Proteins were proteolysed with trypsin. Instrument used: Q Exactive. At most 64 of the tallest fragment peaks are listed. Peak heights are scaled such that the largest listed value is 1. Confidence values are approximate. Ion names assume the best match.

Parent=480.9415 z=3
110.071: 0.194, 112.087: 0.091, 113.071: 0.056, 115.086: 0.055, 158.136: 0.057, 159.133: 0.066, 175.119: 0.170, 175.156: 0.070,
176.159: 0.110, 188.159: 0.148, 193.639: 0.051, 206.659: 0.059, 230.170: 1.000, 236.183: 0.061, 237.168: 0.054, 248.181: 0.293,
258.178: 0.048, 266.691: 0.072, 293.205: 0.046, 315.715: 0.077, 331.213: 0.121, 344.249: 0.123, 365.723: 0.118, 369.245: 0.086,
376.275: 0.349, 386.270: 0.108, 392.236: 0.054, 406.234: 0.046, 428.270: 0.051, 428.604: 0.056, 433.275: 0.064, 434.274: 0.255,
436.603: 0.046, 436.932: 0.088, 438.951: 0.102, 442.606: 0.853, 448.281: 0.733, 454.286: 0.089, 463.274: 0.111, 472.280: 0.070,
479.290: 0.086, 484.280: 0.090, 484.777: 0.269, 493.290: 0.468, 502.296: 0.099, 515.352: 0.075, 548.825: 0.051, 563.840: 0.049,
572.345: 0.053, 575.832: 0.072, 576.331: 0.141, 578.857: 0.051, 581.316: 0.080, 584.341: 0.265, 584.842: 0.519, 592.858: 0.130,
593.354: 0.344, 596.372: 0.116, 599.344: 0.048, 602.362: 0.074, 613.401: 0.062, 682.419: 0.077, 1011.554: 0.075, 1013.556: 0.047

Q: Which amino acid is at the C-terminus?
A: It is lysine (K).

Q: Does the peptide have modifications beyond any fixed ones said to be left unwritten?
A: Yes, the peptide bears a TMT 6/10/11-plex tag on the N-terminus, phosphorylation on S4 and a TMT 6/10/11-plex tag on K7.

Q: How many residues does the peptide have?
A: It contains 7 residues.

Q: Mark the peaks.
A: {"y1": 376.28, "y2(2+)": 266.69, "y3(2+)": 331.21, "b1": 386.27, "b1(2+)": 193.64, "b3": 613.40, "y2-NH3": 515.35, "y2-NH3(2+)": 258.18, "y4-H3PO4(2+)": 365.72, "y6-H3PO4(2+)": 479.29, "b3-NH3": 596.37, "b4-H3PO4": 682.42, "b5-H3PO4(2+)": 406.23, "b6-H3PO4(2+)": 484.28, "parent-H3PO4(3+)": 448.28, "imm. R-NH3": 112.09, "intact tag": 230.17}

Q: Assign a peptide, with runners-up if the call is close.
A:
* [TMT6plex]-RINS[Phospho]ERK[TMT6plex] (98%)

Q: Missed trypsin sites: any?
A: missed=2; after R1 and R6.

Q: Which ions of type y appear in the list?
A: y1, y2 and y3.